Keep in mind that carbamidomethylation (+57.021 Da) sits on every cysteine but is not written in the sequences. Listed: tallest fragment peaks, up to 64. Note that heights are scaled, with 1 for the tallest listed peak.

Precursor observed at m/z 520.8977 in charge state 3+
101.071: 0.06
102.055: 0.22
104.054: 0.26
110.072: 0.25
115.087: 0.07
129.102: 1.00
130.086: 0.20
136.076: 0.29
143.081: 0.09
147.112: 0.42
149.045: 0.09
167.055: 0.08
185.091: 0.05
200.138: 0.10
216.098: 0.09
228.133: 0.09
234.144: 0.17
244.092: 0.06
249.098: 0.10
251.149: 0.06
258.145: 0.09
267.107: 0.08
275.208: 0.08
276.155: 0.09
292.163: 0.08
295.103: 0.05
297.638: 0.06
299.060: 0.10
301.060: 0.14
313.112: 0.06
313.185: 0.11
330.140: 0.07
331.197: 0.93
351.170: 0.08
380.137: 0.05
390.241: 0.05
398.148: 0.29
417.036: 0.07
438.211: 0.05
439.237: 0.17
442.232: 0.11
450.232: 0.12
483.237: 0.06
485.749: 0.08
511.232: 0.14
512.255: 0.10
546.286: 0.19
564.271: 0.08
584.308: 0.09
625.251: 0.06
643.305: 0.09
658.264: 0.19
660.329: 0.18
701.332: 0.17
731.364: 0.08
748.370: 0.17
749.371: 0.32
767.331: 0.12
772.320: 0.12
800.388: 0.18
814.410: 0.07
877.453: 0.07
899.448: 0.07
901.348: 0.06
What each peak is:
| m/z | ion |
|---|---|
| 129.102 | y(1)-H2O |
| 331.197 | y(3) |
| 147.112 | y(1) |
| 398.148 | b(3) |
| 104.054 | immonium M |
| 110.072 | immonium H |
| 102.055 | immonium E |
| 130.086 | y(1)-NH3 |
| 546.286 | y(5) |
| 658.264 | b(5) |
| 660.329 | y(6) |
| 234.144 | y(2) |
| 511.232 | b(4) |
| 313.185 | y(3)-H2O |
| 442.232 | y(4)-NH3 |
| 249.098 | EH-H2O internal |
| 643.305 | y(6)-NH3 |
| 216.098 | SQ internal |
| 267.107 | EH internal |
| 330.140 | NSQ internal |
| 251.149 | HI internal |
| 483.237 | a(4) |
| 901.348 | b(7) |
| 244.092 | NE internal |
| 101.071 | immonium Q |
| 380.137 | b(3)-H2O |
| 185.091 | PS internal |
Best candidate: MEHIM[+15.9949]NENSQPSK, 99%
PTMs: oxidation on M5
Calculated mass: 1559.6708 Da
Mass error: +0.3 ppm
Intensity explained: 59%
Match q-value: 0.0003
Measured neutral mass: 1559.671 Da
Stretches of unproven order: M1-H3, N6-E7, S9-Q10

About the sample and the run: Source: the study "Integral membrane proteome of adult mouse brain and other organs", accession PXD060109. This sample is of Mus musculus origin. The sample: genotype: wild type; material: intestine; extract: integral membrane fraction (carbonate-extracted); time: adult. The proteins underwent trypsin digestion.